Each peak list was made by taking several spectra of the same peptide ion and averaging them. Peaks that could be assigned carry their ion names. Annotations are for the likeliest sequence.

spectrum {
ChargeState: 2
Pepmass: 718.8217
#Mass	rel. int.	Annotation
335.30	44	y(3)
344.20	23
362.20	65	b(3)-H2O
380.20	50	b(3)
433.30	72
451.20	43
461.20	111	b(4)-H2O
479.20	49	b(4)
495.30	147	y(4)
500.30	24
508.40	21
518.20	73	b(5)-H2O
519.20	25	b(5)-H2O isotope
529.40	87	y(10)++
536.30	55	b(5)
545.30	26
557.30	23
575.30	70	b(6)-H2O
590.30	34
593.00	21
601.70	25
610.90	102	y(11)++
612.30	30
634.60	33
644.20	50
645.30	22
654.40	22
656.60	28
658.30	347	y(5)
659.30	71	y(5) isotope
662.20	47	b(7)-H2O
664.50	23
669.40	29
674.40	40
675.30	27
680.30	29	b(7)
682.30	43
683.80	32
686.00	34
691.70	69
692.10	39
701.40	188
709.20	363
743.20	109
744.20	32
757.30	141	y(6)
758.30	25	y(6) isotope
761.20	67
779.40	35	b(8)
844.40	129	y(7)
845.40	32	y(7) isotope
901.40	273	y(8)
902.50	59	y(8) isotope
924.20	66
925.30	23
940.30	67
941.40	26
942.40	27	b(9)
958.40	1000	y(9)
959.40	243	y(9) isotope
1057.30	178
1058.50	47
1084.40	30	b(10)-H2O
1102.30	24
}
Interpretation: ESYVGGSVYC[Carbamidomethyl]STK, probability 99%
PTMs: carbamidomethylation on C10; Formula: C61H93N15O23S; Backbone bonds with an ion: 9 of 12; Protein match: NADP-dependent 3-hydroxy acid dehydrogenase (SPAC521.03, Q9P7B4); Protein positions: 150-162; Order not fixed by the main ion series: E1-S2, S11-K13

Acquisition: Sample organism: Schizosaccharomyces pombe. Fragmentation method: CID. Fragment masses are of low resolution, good to about 0.5 m/z.